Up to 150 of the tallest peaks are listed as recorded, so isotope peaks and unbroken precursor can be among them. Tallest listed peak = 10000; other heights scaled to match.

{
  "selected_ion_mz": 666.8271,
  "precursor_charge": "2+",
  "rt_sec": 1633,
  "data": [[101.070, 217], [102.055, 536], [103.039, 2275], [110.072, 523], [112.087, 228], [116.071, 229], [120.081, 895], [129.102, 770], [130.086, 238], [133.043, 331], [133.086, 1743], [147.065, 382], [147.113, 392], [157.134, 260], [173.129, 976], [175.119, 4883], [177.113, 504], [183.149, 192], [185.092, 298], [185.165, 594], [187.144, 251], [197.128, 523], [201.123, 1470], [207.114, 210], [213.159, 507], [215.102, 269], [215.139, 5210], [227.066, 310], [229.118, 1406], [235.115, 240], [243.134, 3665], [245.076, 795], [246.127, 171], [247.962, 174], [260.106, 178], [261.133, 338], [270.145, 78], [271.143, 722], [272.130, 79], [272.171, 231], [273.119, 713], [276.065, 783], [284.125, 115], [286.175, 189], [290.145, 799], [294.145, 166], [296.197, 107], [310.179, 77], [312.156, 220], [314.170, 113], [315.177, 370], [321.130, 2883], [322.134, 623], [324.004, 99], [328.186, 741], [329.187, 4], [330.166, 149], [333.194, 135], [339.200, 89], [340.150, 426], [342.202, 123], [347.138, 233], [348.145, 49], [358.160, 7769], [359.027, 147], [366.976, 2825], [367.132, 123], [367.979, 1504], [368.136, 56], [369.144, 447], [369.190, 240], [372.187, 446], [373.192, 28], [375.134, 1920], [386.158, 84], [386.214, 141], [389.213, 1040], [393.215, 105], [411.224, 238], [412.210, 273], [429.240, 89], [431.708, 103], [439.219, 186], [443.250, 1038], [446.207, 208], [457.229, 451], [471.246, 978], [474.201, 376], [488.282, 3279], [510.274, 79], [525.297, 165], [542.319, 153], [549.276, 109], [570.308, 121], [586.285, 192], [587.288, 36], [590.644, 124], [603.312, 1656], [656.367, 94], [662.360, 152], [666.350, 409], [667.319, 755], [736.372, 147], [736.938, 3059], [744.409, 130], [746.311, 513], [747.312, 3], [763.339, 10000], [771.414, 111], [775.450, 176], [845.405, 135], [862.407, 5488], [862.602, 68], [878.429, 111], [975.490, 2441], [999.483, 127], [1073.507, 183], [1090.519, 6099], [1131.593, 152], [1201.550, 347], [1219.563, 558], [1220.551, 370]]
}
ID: LEDLVC(cam)DVVDR (firm)
Elemental formula: C55H93N15O21S | Monoisotopic mass: 1331.6391 Da | Error: +0.4 ppm | Explained intensity: 69% | Bond coverage: 10 of 10 | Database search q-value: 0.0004 | Protein: Asparagine--tRNA ligase, cytoplasmic (Nars1, Q8BP47) | Protein positions: 365-375 | Protein's organism: Mus musculus | Measured neutral mass: 1331.640 Da
Assigned peaks: 175.119 y1, 290.145 y2, 389.213 y3, 488.282 y4, 603.312 y5, 763.339 y6, 862.407 y7, 431.708 y7^2, 975.490 y8, 1090.519 y9, 1219.563 y10, 243.134 b2, 358.160 b3, 471.246 b4, 570.308 b5, 273.119 y2-NH3, 372.187 y3-NH3, 586.285 y5-NH3, 746.311 y6-NH3, 1201.550 y10-H2O, 340.150 b3-H2O, 215.139 a2, 330.166 a3, 443.250 a4, 542.319 a5, 185.165 LV-CO internal, 201.123 DL-CO internal, 213.159 LV internal, 215.102 DV internal, 227.066 ED-H2O internal, 229.118 DL internal, 245.076 ED internal, 260.106 VC(cam) internal, 276.065 C(cam)D internal, 314.170 DVV internal, 328.186 DLV internal, 373.192 LVC(cam) internal, 375.134 VC(cam)D internal, 457.229 EDLV internal, 474.201 VC(cam)DV internal, 102.055 imm. E, 112.087 imm. R-NH3, 133.043 imm. C(cam), 329.187 DLV internal 13C, 587.288 y5-NH3 13C, 747.312 y6-NH3 13C

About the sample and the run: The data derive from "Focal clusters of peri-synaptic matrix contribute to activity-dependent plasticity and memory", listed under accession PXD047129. Sample organism: Mus musculus. The peptides come from proteins digested with trypsin. The measurements were made on Q Exactive HF.